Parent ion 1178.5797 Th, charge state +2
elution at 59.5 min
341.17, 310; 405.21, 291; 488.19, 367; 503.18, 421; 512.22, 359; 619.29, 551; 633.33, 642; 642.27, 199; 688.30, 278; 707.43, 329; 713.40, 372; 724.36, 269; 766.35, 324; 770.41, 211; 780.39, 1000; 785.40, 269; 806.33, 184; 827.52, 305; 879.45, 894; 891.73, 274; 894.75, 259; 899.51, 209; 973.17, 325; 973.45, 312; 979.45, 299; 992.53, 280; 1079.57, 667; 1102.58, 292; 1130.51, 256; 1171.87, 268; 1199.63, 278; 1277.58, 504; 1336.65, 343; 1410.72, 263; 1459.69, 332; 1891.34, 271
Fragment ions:
633.33	y6
780.39	y7
879.45	y8
992.53	y9
1079.57	y10
1130.51	b10
1277.58	b11
1459.69	b13-18
Candidate: ELSVEESDQLFSIVFGNEVSK (confidence 90%)
PTMs: none
Formula: C104H162N24O38
Precursor mass error: -1.4 ppm
Cleavages seen: 6 of 20
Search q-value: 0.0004

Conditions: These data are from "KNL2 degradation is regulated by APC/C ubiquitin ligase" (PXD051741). Material from Arabidopsis thaliana was analysed. Experimental condition: extract: IgG bead affinity purification, in-gel tryptic digest. Proteolysis: trypsin. Acquisition was done on maXis.